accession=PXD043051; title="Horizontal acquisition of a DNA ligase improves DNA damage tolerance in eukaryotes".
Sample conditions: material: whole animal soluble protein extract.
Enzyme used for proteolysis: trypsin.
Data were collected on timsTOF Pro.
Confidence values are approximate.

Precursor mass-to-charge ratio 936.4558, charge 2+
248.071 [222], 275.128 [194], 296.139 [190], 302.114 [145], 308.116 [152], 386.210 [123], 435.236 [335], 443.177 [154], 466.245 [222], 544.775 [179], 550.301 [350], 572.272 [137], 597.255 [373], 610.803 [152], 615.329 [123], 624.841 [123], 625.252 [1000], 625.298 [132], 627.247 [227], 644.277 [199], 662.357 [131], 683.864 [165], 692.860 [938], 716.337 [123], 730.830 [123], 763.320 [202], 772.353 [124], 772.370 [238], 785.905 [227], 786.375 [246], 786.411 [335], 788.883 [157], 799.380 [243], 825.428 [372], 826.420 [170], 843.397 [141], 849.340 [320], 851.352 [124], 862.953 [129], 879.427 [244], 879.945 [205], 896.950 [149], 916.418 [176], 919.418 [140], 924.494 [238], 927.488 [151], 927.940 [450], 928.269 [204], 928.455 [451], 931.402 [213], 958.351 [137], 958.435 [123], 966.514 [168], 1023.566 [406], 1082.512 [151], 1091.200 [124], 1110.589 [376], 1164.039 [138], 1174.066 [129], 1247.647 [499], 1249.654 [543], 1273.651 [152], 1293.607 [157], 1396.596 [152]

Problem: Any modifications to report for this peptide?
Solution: The answer is no.

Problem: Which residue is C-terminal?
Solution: Arginine, R.

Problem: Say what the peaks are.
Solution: 435.236 y3, 662.357 y5, 825.428 y6, 924.494 y7, 1023.566 y8, 1110.589 y9, 1247.647 y10, 692.860 y11^2+, 785.905 y12^2+, 302.114 b2, 625.252 b4, 849.340 b6, 615.329 y10-H2O^2+, 683.864 y11-H2O^2+, 597.255 a4, 927.940 prec-NH3^2+, 786.411 y12^2+ M+1

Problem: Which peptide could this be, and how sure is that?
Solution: DWWHHSVVYQVYPR
Estimated confidence: very strong, 99%

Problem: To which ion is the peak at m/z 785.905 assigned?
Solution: m/z 785.905: y12^2+, the last 12 residues (WHHSVVYQVYPR), charge 2+.

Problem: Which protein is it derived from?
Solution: Glycosyl hydrolase family 13 catalytic domain-containing protein (IZO911_LOCUS17848, A0A814H4M5, Adineta steineri), residues 12 to 25 (shared; other genes: 8).